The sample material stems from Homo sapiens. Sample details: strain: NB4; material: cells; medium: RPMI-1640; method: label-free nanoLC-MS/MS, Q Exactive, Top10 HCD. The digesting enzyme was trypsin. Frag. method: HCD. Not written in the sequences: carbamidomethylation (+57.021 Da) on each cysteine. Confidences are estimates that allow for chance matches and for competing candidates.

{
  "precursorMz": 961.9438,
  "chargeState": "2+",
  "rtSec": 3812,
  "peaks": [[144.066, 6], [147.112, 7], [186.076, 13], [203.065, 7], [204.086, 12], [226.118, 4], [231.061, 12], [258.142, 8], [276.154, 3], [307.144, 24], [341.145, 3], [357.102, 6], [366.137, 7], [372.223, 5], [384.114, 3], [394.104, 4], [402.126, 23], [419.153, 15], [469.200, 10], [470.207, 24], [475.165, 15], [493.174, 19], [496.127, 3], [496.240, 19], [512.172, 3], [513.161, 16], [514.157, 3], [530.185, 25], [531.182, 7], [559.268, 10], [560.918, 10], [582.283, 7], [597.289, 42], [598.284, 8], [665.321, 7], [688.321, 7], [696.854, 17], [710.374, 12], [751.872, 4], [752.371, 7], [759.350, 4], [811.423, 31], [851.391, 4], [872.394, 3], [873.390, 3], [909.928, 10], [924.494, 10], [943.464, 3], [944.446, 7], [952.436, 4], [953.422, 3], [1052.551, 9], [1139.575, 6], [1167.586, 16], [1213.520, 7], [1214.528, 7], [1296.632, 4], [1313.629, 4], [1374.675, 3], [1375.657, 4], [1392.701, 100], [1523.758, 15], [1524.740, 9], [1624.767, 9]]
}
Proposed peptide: DDGNQPQDQITITGYEK isolated at M+1
Probability: 0.90
Also possible: nothing close
Modified residues: none | Molecular formula: C80H124N22O33 | Taxon: Homo sapiens | Observed mass: 1921.873 Da (M+1 peak) | Order taken from the database: G3-N4, P6-Q7, G14-Y15
Peak assignments: 1392.70 y12+ | 597.29 y5+ | 811.42 y7+ | 530.19 b5+ | 402.13 b4+ | 496.24 y4+ | 696.85 y12++ | 1167.59 y10+ | 513.16 b5-NH3+ | 231.06 b2+ | 710.37 y6+ | 924.49 y8+ | 1052.55 y9+ | 258.14 y2-H2O+ | 147.11 y1+ | 752.37 y13-NH3++ | 203.07 a2+ | 751.87 y13-H2O++ | 1375.66 y12-NH3+ | 952.44 p-H2O++ | 226.12 QP internal | 341.15 PQD internal | 276.15 y2+ | 512.17 b5-H2O+ | 384.11 b4-H2O+ | 1374.68 y12-H2O+